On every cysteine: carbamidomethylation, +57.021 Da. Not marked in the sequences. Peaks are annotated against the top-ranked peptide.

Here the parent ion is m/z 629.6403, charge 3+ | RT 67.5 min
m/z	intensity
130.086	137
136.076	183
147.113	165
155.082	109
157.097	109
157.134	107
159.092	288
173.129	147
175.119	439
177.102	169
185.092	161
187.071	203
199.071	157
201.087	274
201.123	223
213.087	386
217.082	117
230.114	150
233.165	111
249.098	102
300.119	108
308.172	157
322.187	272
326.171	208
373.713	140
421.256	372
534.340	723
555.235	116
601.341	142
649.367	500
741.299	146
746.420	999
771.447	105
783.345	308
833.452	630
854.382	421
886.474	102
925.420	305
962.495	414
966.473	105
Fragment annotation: no assignments
Best match: no reliable match

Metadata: The protease here was trypsin. Analysis was carried out on Q Exactive.